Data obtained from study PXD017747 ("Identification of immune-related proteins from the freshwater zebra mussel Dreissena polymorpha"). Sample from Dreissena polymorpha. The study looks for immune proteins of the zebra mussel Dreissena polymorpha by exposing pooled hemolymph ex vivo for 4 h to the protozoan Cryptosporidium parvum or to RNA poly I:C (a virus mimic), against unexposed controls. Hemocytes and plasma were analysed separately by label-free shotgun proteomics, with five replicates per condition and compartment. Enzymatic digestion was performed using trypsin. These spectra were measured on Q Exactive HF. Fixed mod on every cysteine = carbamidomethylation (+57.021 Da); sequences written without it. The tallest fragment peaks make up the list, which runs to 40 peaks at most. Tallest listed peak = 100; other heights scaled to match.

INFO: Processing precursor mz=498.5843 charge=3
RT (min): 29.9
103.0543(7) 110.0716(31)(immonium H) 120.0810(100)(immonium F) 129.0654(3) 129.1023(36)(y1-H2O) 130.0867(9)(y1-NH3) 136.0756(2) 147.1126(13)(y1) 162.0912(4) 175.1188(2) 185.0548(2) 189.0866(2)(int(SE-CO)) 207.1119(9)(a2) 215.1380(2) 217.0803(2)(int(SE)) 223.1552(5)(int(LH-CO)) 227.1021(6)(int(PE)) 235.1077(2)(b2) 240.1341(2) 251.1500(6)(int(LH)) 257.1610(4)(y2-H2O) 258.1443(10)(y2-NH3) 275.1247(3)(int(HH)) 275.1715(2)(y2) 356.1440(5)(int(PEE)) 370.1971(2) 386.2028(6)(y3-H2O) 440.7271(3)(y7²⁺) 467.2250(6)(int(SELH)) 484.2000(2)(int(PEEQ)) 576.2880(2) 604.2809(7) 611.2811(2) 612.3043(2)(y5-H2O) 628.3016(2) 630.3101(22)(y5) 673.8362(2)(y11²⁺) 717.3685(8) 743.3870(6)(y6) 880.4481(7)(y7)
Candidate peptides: {"FSELHHLPEEQK": "99%"}
PTMs: none | Molecular formula: C67H100N18O21 | Share of listed intensity explained: 86% | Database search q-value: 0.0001 | From protein: EF-hand domain-containing protein (DPMN_065613, A0A9D3YSH6) | Protein positions: 37-48